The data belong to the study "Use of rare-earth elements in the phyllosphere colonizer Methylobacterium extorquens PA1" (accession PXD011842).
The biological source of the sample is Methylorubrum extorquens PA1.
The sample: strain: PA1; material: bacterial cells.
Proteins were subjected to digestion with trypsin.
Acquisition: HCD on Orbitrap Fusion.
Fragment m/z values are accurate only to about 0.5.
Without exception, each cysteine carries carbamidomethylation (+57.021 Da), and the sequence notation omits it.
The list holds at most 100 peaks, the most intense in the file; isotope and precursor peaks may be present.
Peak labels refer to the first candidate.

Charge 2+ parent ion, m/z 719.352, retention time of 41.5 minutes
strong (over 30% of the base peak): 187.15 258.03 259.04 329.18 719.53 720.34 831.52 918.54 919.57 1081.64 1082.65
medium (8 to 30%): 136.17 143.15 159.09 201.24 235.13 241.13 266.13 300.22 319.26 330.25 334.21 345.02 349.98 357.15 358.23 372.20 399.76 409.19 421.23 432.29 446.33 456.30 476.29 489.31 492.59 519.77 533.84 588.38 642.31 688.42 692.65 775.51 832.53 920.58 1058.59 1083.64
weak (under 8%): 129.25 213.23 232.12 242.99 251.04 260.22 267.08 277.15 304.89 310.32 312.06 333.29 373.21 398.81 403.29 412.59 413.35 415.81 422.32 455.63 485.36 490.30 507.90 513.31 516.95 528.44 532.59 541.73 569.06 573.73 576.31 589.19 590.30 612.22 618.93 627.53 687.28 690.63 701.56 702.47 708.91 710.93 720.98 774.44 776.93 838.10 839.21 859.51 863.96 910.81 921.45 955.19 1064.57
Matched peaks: 136.17 is imm(Y); 159.09 is a2; 187.15 is b2; 232.12 is y2; 258.03 is b3; 319.26 is y3; 357.15 is b4; 432.29 is y4; 489.31 is y5; 490.30 is y5 isotope; 588.38 is y6; 589.19 is y6 isotope; 774.44 is y8; 831.52 is y9; 832.53 is y9 isotope; 918.54 is y10; 919.57 is y10 isotope; 1064.57 is y11-17; 1081.64 is y11
Suggested sequence: GEAVYSGGEVGISGR (confidence 0.99)
Modified residues: none
Molecular formula: C60H96N18O23
Calculated mass: 1436.6896 Da
Bonds covered: 11 of 14
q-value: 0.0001
Protein match: Large exoprotein involved in heme utilization or adhesion (BK022_13310, A0A1S1P5E8)
Position in protein: 62-76
Protein's organism: Methylorubrum extorquens
Stretches of unproven order: G1-E2, G8-E9, G14-R15